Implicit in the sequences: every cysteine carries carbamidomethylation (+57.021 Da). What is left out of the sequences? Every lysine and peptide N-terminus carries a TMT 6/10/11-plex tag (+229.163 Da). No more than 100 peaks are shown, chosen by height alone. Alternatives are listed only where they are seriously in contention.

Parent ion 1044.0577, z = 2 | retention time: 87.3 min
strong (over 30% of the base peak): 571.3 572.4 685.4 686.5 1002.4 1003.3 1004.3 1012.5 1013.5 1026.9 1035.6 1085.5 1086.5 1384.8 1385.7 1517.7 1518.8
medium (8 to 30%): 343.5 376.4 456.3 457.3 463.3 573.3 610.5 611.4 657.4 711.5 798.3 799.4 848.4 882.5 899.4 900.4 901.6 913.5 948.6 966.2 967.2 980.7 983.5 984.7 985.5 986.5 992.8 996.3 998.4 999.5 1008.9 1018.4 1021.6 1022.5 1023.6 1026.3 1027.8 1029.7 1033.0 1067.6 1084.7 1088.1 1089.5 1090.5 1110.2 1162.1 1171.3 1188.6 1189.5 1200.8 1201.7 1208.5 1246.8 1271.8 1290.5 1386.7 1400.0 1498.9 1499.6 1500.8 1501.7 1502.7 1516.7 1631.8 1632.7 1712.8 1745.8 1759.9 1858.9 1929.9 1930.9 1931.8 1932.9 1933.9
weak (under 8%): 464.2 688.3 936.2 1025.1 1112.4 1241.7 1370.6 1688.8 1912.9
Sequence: LLDNW[+15.9949]DSVTSTFSK
Assignment confidence: likely
Other possibilities: nothing close
Neutral mass: 2086.101 Da
Matched peaks: y1 (376.4), y2 (463.3), y3 (610.5), y4 (711.5), y5 (798.3), y6 (899.4), y7 (998.4), y8 (1085.5), y11 (1516.7), y12 (1631.8), b2 (456.3), b3 (571.3), b4 (685.4), b6 (1002.4), b7 (1089.5), b8 (1188.6), y11-NH3 (1499.6), a4 (657.4), b3 isotope (572.4), b4 isotope (686.5), y5 isotope (799.4), b7 isotope (1090.5), b8 isotope (1189.5), y11-NH3 isotope (1500.8)

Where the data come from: This one is from Homo sapiens. The sample: material: bronchoalveolar lavage fluid supernatant; mixed groups: active TB pretreatment and end of treatment in one TMT set; extract: albumin and IgG depleted, C18 StageTip fractionated peptides; fraction: fraction 7. Proteolysis was carried out with trypsin. Fragmentation was carried out by CID, with Orbitrap Fusion Lumos as the instrument. Fragments were measured at unit resolution, so match them within 0.5 m/z.